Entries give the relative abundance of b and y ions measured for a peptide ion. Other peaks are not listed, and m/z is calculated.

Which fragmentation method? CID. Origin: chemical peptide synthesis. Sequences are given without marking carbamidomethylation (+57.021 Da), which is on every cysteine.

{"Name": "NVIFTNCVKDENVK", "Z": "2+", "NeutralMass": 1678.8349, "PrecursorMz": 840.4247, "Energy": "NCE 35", "peaks": [[246.18,0.011,"y2"],[327.20,0.191,"b3"],[360.22,0.061,"y3"],[416.23,0.002,"y7^2+"],[474.27,0.036,"b4"],[489.27,0.176,"y4"],[496.25,0.010,"y8^2+"],[553.27,0.024,"y9^2+"],[575.32,0.026,"b5"],[596.29,0.009,"b10^2+"],[603.79,0.066,"y10^2+"],[604.29,0.279,"y5"],[660.82,0.025,"b11^2+"],[677.33,0.466,"y11^2+"],[689.36,0.016,"b6"],[717.84,0.045,"b12^2+"],[732.39,0.198,"y6"],[733.87,1.000,"y12^2+"],[767.37,0.075,"b13^2+"],[783.40,0.071,"y13^2+"],[831.46,0.489,"y7"],[849.39,0.020,"b7"],[948.46,0.056,"b8"],[991.49,0.145,"y8"],[1076.56,0.029,"b9"],[1105.53,0.288,"y9"],[1191.58,0.252,"b10"],[1206.58,0.453,"y10"],[1320.63,0.116,"b11"],[1353.65,0.552,"y11"],[1434.67,0.068,"b12"],[1466.73,0.138,"y12"],[1533.74,0.082,"b13"],[1565.80,0.001,"y13"]]}

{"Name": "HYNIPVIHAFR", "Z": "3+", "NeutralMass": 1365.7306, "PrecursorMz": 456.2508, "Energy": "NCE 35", "peaks": [[175.12,0.044,"y1"],[197.12,0.029,"y3^2+"],[208.09,0.002,"b3^2+"],[264.63,0.011,"b4^2+"],[265.65,0.604,"y4^2+"],[301.13,0.282,"b2"],[313.16,0.302,"b5^2+"],[322.19,0.467,"y2"],[362.69,0.058,"b6^2+"],[393.22,0.667,"y3"],[415.17,0.071,"b3"],[419.23,0.038,"b7^2+"],[420.25,0.669,"y7^2+"],[476.79,0.135,"y8^2+"],[487.76,0.321,"b8^2+"],[523.28,0.074,"b9^2+"],[528.26,0.714,"b4"],[530.28,1.000,"y4"],[533.81,0.223,"y9^2+"],[596.82,0.030,"b10^2+"],[615.34,0.321,"y10^2+"],[625.31,0.070,"b5"],[643.37,0.457,"y5"],[724.38,0.673,"b6"],[742.44,0.094,"y6"],[837.46,0.327,"b7"],[839.49,0.361,"y7"],[952.57,0.010,"y8"],[1066.62,0.003,"y9"]]}

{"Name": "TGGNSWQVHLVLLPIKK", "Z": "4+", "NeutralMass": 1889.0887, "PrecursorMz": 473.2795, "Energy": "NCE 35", "peaks": [[138.11,0.001,"y2^2+"],[147.11,0.031,"y1"],[159.08,0.109,"b2"],[162.45,0.005,"y4^3+"],[200.15,0.021,"y5^3+"],[216.10,0.037,"b3"],[237.84,0.001,"y6^3+"],[243.18,0.361,"y4^2+"],[270.87,0.020,"y7^3+"],[275.21,0.050,"y2"],[299.72,0.065,"y5^2+"],[308.56,0.014,"y8^3+"],[330.14,0.063,"b4"],[354.25,0.074,"y9^3+"],[356.26,0.055,"y6^2+"],[387.27,0.052,"y10^3+"],[388.29,0.112,"y3"],[405.79,0.047,"y7^2+"],[417.17,0.153,"b5"],[429.96,0.115,"y11^3+"],[462.34,0.101,"y8^2+"],[484.22,0.032,"b9^2+"],[485.34,1.000,"y4"],[491.98,0.140,"y12^3+"],[520.99,0.284,"y13^3+"],[530.87,0.193,"y9^2+"],[540.76,0.134,"b10^2+"],[578.01,0.529,"y15^3+"],[580.40,0.321,"y10^2+"],[590.30,0.427,"b11^2+"],[597.02,0.389,"y16^3+"],[598.43,0.120,"y5"],[603.25,0.095,"b6"],[644.43,0.537,"y11^2+"],[646.84,0.780,"b12^2+"],[703.38,0.089,"b13^2+"],[711.51,0.098,"y6"],[731.31,0.028,"b7"],[737.47,0.225,"y12^2+"],[751.91,0.011,"b14^2+"],[780.98,0.244,"y13^2+"],[810.58,0.030,"y7"],[830.38,0.017,"b8"],[838.01,0.015,"y14^2+"],[866.52,0.004,"y15^2+"],[872.50,0.002,"b16^2+"],[923.67,0.013,"y8"],[1060.72,0.004,"y9"],[1080.52,0.002,"b10"],[1159.79,0.001,"y10"],[1179.59,0.015,"b11"],[1287.85,0.001,"y11"],[1292.67,0.001,"b12"]]}

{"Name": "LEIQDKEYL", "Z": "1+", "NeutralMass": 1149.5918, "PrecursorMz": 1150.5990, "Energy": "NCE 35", "peaks": [[356.22,0.018,"b3"],[424.21,0.004,"y3"],[484.28,0.066,"b4"],[552.30,0.134,"y4"],[599.30,0.141,"b5"],[667.33,0.139,"y5"],[727.40,0.177,"b6"],[795.39,0.058,"y6"],[856.44,0.888,"b7"],[908.47,0.205,"y7"],[1019.50,1.000,"b8"],[1037.52,0.037,"y8"]]}

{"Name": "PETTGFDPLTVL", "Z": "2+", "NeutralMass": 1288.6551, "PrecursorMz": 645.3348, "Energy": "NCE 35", "peaks": [[227.10,0.008,"b2"],[231.17,0.069,"y2"],[328.15,0.034,"b3"],[332.22,0.058,"y3"],[429.20,0.026,"b4"],[445.30,0.014,"y4"],[486.22,0.039,"b5"],[542.35,0.332,"y5"],[633.29,1.000,"b6"],[657.38,0.746,"y6"],[748.31,0.324,"b7"],[804.45,0.021,"y7"],[845.37,0.014,"b8"],[861.47,0.027,"y8"],[958.45,0.198,"b9"],[962.52,0.044,"y9"],[1059.50,0.232,"b10"],[1063.57,0.003,"y10"],[1158.57,0.094,"b11"]]}

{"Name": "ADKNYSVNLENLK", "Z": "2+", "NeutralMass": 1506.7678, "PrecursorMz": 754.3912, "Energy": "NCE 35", "peaks": [[260.20,0.024,"y2"],[315.17,0.054,"b3"],[340.16,0.004,"b6^2+"],[365.71,0.005,"y6^2+"],[374.24,0.130,"y3"],[415.24,0.010,"y7^2+"],[429.21,0.198,"b4"],[458.76,0.003,"y8^2+"],[503.25,0.170,"b9^2+"],[503.28,0.170,"y4"],[540.29,0.007,"y9^2+"],[567.77,0.005,"b10^2+"],[592.27,0.283,"b5"],[597.31,0.004,"y10^2+"],[616.37,0.143,"y5"],[624.80,0.021,"b11^2+"],[661.36,0.679,"y11^2+"],[679.30,0.076,"b6"],[681.34,0.044,"b12^2+"],[718.87,0.099,"y12^2+"],[730.41,0.513,"y6"],[778.37,0.122,"b7"],[829.48,0.249,"y7"],[892.42,0.068,"b8"],[916.51,1.000,"y8"],[1005.50,0.078,"b9"],[1079.57,0.679,"y9"],[1134.54,0.113,"b10"],[1193.62,0.719,"y10"],[1248.59,0.050,"b11"],[1321.71,0.004,"y11"],[1361.67,0.093,"b12"]]}

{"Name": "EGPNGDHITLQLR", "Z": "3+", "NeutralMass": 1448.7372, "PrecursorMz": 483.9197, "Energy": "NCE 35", "peaks": [[175.12,0.010,"y1"],[187.07,0.006,"b2"],[208.63,0.012,"y3^2+"],[265.18,0.048,"y4^2+"],[284.12,0.001,"b3"],[288.20,0.049,"y2"],[315.70,0.060,"y5^2+"],[354.14,0.003,"b7^2+"],[372.24,0.011,"y6^2+"],[398.17,0.006,"b4"],[410.68,0.017,"b8^2+"],[416.26,0.627,"y3"],[440.77,0.061,"y7^2+"],[455.19,0.002,"b5"],[461.21,0.004,"b9^2+"],[498.29,0.134,"y8^2+"],[517.75,0.052,"b10^2+"],[526.80,1.000,"y9^2+"],[529.35,0.200,"y4"],[570.22,0.001,"b6"],[581.78,0.002,"b11^2+"],[583.82,0.078,"y10^2+"],[630.39,0.098,"y5"],[632.34,0.056,"y11^2+"],[638.32,0.001,"b12^2+"],[660.85,0.009,"y12^2+"],[707.27,0.002,"b7"],[743.48,0.009,"y6"],[820.36,0.001,"b8"],[880.54,0.001,"y7"],[1034.49,0.001,"b10"]]}

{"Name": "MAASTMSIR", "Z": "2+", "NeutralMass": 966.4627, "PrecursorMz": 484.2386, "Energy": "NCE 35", "peaks": [[175.12,0.240,"y1"],[203.08,0.297,"b2"],[274.12,0.243,"b3"],[288.20,0.045,"y2"],[304.17,0.009,"y5^2+"],[347.68,0.056,"y6^2+"],[361.15,0.124,"b4"],[375.24,0.182,"y3"],[418.72,0.075,"y8^2+"],[462.20,0.250,"b5"],[506.28,0.223,"y4"],[593.24,0.109,"b6"],[607.32,0.321,"y5"],[680.27,0.027,"b7"],[694.36,0.365,"y6"],[765.39,1.000,"y7"],[793.36,0.030,"b8"],[836.43,0.243,"y8"]]}